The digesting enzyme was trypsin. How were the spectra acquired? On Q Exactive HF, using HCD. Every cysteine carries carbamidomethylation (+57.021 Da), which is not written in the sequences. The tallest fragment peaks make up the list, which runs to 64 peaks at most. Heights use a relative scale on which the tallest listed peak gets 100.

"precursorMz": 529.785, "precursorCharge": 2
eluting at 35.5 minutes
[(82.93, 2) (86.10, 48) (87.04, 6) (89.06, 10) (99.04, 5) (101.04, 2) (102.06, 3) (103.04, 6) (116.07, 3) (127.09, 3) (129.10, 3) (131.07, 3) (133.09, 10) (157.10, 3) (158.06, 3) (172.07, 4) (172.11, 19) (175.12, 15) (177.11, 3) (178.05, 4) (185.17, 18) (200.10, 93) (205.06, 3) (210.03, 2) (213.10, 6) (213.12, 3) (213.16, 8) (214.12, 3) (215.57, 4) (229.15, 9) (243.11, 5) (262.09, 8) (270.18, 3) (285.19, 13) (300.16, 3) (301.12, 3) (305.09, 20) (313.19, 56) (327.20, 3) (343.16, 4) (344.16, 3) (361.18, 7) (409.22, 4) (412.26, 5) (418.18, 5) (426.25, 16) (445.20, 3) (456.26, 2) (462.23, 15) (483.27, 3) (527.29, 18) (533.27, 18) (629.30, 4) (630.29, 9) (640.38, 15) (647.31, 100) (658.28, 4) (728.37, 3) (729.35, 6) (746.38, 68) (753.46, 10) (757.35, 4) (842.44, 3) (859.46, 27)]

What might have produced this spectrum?
[Carbamyl]-GVLVNATGER, probability 0.90

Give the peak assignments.
175.12	y1
361.18	y3
462.23	y4
533.27	y5
647.31	y6
746.38	y7
859.46	y8
101.04	b1
200.10	b2
313.19	b3
412.26	b4
344.16	y3-17
445.20	y4-17
629.30	y6-18
630.29	y6-17
728.37	y7-18
729.35	y7-17
842.44	y8-17
172.11	a2
285.19	a3
185.17	int VL-28
213.16	int VL
214.12	int VN
327.20	int LVN
86.10	imm. L/I
102.06	imm. E

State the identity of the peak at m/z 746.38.
The signal at m/z 746.38 is annotated y7: the last 7 residues (VNATGER), charge 1+.

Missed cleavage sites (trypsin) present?
There are none.

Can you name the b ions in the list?
b1, b2, b3 and b4.